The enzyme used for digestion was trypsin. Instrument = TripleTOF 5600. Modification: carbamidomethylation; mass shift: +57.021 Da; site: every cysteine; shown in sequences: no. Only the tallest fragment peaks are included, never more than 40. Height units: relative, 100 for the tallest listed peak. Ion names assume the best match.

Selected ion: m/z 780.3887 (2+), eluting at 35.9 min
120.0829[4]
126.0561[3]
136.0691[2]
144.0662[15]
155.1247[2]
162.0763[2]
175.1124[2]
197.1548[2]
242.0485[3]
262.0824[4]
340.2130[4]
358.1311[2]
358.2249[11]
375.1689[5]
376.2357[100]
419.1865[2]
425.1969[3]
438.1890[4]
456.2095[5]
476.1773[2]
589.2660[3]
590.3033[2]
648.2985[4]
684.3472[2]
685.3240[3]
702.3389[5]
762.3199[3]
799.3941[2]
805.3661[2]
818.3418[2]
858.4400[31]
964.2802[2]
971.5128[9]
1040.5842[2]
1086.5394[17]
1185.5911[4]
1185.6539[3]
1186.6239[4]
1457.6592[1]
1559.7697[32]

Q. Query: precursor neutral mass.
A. 1558.763 Da, calculated as (m/z − 1.00728) × 2.

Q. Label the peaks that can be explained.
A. y(3) +EDR = 419.19, y(6) +GAT = 648.30, y(8) +PL = 858.44, y(9) +L = 971.51, y(10) +D = 1086.54, y(11) +V = 1185.59, b(3) +INM(ox) = 375.17, b(5) +VD = 589.27, b(6) +L = 702.34, b(7) +P = 799.39, b(6)-H2O = 684.35, b(6)-NH3 = 685.32, prec = 1559.77, NM(ox)VD internal = 476.18

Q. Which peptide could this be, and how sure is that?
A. INM(ox)VDLPLGATEDR
Assignment confidence: very high

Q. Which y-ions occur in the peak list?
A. y3, y6, y8, y9, y10 and y11.

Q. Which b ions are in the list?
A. b3, b5, b6 and b7.

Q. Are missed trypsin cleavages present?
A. There are none.